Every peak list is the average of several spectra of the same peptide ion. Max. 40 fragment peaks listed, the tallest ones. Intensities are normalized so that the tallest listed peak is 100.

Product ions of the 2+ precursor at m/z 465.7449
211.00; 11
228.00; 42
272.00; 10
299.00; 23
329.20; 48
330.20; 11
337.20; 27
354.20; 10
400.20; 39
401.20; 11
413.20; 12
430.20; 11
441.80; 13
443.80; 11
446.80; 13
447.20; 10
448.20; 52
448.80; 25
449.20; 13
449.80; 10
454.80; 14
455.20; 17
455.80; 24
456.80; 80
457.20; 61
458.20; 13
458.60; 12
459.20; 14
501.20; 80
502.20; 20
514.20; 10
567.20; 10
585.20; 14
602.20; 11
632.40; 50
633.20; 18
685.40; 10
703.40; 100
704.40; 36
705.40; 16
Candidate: LNAMTAGPR 99%
Modifications: none
Bonds covered: 6 of 8
Stretches of unproven order: L1-N2, P8-R9
Annotation:
- 211.00: b2-NH3
- 228.00: b2
- 272.00: y2
- 299.00: b3
- 329.20: y3
- 400.20: y4
- 401.20: y4 iso1
- 413.20: b4-NH3
- 430.20: b4
- 456.80: precursor-H2O++
- 501.20: y5
- 502.20: y5 iso1
- 514.20: b5-NH3
- 585.20: b6-NH3
- 602.20: b6
- 632.40: y6
- 703.40: y7
- 704.40: y7 iso1

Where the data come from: Species sampled: Danio rerio. The fragmentation method was CID. Fragment tolerance: 0.5 m/z.